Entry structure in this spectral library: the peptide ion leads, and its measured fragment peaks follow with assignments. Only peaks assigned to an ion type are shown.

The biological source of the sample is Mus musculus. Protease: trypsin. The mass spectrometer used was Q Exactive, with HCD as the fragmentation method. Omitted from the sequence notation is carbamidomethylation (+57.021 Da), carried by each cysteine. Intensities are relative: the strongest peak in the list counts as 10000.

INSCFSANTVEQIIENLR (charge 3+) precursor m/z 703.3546
644.370 [10000] = y5
1014.554 [7300] = y8
757.453 [4758] = y6
531.287 [4023] = y4
885.511 [3787] = y7
175.118 [2698] = y1
228.133 [1998] = b2
201.122 [1655] = int TV
868.486 [1637] = y7-NH3
240.096 [1611] = int EQ-H2O
402.245 [1517] = y3
173.128 [1290] = int TV-CO
977.406 [1250] = b9-H2O
215.138 [1229] = int IE-CO
183.112 [1154] = int TV-H2O
258.108 [1071] = int EQ
997.537 [1066] = y8-NH3
229.117 [1013] = int VE
186.087 [1009] = int AN
357.176 [971] = int VEQ
288.202 [901] = y2
995.429 [877] = b9
315.165 [861] = b3
1113.628 [771] = y9
211.107 [766] = b2-NH3
216.097 [724] = int NT
243.132 [668] = int IE
297.155 [442] = b3-H2O
200.139 [409] = a2
242.149 [393] = int QI
273.118 [389] = int SAN
Certainty: 99%

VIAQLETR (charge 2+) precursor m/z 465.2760
86.097 [10000] = immonium L/I
72.081 [6343] = immonium V
185.164 [4424] = a2
717.387 [3677] = y6
175.119 [1620] = y1
213.159 [1431] = b2
74.060 [1309] = immonium T
84.045 [1038] = immonium E-H2O
102.055 [850] = immonium E
646.350 [738] = y5
276.168 [660] = y2
518.293 [620] = y4
101.071 [584] = immonium Q
158.092 [494] = y1-NH3
830.465 [414] = y7
395.232 [398] = b4-NH3
Certainty: 99%

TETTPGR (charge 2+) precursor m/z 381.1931
531.288 [10000] = y5
203.102 [8433] = a2
74.061 [5273] = a1
231.097 [3252] = b2
175.119 [2710] = y1
84.045 [2505] = immonium E-H2O
70.066 [2120] = immonium P
660.328 [1938] = y6
513.280 [1454] = y5-H2O
232.140 [1383] = y2
102.055 [1324] = immonium E
213.087 [889] = b2-H2O
514.265 [743] = y5-NH3
112.087 [659] = immonium R-NH3
158.092 [633] = y1-NH3
642.316 [501] = y6-H2O
155.082 [204] = int PG
Certainty: 90%

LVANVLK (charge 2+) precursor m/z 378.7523
86.097 [10000] = immonium L/I
72.081 [2451] = immonium V
185.164 [2427] = a2
544.342 [1372] = y5
129.102 [1276] = y1-H2O
84.081 [1224] = immonium K-NH3
285.154 [1111] = int VAN
147.112 [840] = y1
186.086 [621] = int AN
260.196 [593] = y2
643.408 [469] = y6
213.159 [428] = b2
130.086 [403] = y1-NH3
158.092 [179] = int AN-CO
87.055 [174] = immonium N
384.223 [153] = int VANV
398.240 [146] = b4
Certainty: 95%

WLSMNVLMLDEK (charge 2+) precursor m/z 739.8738
272.174 [10000] = a2
159.091 [6260] = immonium W
1179.572 [5381] = y10
635.305 [2686] = y5
504.261 [2554] = y4
748.381 [2451] = y6
129.102 [2275] = y1-H2O
300.170 [2194] = b2
961.491 [2009] = y8
147.112 [1964] = y1
258.144 [1514] = y2-H2O
276.154 [1392] = y2
391.182 [755] = y3
432.189 [748] = int SMNV
333.119 [735] = int SMN
102.055 [710] = immonium E
1092.529 [692] = y9
1292.635 [681] = y11
Certainty: 99%